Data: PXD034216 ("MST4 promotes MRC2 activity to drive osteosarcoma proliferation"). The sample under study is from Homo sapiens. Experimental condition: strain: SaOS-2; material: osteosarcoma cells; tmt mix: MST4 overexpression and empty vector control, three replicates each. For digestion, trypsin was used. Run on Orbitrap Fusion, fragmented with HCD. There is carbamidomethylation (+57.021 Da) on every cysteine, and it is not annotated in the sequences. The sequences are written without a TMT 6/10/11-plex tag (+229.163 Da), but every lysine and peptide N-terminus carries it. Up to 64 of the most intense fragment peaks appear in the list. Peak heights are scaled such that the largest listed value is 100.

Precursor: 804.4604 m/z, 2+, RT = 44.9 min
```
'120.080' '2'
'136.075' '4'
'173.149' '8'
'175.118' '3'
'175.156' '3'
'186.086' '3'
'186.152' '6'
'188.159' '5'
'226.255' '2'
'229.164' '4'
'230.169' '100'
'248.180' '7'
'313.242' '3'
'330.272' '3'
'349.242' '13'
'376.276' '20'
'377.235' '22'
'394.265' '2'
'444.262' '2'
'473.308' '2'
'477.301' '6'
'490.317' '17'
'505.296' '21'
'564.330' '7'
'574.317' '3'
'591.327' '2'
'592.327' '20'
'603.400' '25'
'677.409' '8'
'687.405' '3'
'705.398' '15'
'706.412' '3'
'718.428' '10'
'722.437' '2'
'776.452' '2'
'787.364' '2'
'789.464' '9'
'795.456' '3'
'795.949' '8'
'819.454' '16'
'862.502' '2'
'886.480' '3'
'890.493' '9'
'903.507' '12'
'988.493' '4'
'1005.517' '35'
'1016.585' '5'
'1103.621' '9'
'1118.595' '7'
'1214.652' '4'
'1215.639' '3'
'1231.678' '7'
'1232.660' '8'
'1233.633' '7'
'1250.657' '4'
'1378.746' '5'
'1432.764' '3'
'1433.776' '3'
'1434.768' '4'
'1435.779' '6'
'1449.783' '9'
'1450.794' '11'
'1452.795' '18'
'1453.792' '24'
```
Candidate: FQSLNADINK
Reliability: secure, 99%
Modifications: only the fixed ones
Calculated monoisotopic mass: 1606.9085 Da
Precursor error: -1.4 ppm
Intensity explained: 67%
Backbone bonds with an ion: 9 of 9
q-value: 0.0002
Taxon: Homo sapiens
Measured neutral mass: 1606.906 Da
Explained peaks:
```
'120.080' '2' (F immonium)
'136.075' '4' (?)
'173.149' '8' (?)
'175.118' '3' (?)
'175.156' '3' (?)
'186.086' '3' (int. NA)
'186.152' '6' (?)
'188.159' '5' (?)
'226.255' '2' (?)
'229.164' '4' (?)
'230.169' '100' (intact tag)
'248.180' '7' (?)
'313.242' '3' (?)
'330.272' '3' (?)
'349.242' '13' (a1)
'376.276' '20' (y1)
'377.235' '22' (b1)
'394.265' '2' (?)
'444.262' '2' (?)
'473.308' '2' (?)
'477.301' '6' (a2)
'490.317' '17' (y2)
'505.296' '21' (b2)
'564.330' '7' (a3)
'574.317' '3' (b3-H2O)
'591.327' '2' (?)
'592.327' '20' (b3)
'603.400' '25' (y3)
'677.409' '8' (?)
'687.405' '3' (b4-H2O)
'705.398' '15' (?)
'706.412' '3' (?)
'718.428' '10' (y4)
'722.437' '2' (?)
'776.452' '2' (?)
'787.364' '2' (?)
'789.464' '9' (y5)
'795.456' '3' (precursor-H2O++)
'795.949' '8' (precursor-NH3++)
'819.454' '16' (b5)
'862.502' '2' (?)
'886.480' '3' (y6-NH3)
'890.493' '9' (b6)
'903.507' '12' (y6)
'988.493' '4' (b7-NH3)
'1005.517' '35' (b7)
'1016.585' '5' (y7)
'1103.621' '9' (y8)
'1118.595' '7' (b8)
'1214.652' '4' (?)
'1215.639' '3' (?)
'1231.678' '7' (y9)
'1232.660' '8' (?)
'1233.633' '7' (?)
'1250.657' '4' (?)
'1378.746' '5' (?)
'1432.764' '3' (?)
'1433.776' '3' (?)
'1434.768' '4' (?)
'1435.779' '6' (?)
'1449.783' '9' (?)
'1450.794' '11' (?)
'1452.795' '18' (?)
'1453.792' '24' (?)
```